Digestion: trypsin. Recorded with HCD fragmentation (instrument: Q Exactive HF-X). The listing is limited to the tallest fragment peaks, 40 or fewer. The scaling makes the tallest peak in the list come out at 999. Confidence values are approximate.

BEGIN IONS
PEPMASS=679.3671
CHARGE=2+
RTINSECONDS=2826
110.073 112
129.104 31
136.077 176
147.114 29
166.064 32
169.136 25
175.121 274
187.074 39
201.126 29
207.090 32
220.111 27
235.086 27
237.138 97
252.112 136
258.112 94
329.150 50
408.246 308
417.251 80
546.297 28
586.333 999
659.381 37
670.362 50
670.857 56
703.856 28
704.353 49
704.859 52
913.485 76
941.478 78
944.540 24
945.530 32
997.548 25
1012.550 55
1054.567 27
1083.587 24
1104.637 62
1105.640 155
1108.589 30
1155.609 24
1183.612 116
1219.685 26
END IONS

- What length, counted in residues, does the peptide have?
  The peptide has 12 residues.

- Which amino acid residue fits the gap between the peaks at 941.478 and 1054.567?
  It works out to 113.089, which fits leucine or isoleucine (L/I) (residue mass 113.084).

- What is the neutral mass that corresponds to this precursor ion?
  Mass (neutral) 1356.720 Da, computed as (m/z − 1.00728) × 2.

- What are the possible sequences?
  1. ADAAVDRIEIER 99%

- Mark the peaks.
  175.121	y1+
187.074	b2+
258.112	b3+
329.150	b4+
408.246	y6++
417.251	y3+
546.297	y4+
586.333	y10++
659.381	y5+
670.362	precursor-H2O++
670.857	precursor-NH3++
913.485	y7-NH3+
941.478	b9+
1012.550	y8-NH3+
1054.567	b10+
1083.587	y9-NH3+
1155.609	a11+
1183.612	b11+

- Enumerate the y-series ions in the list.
  y1, y3, y4, y5, y6 and y10.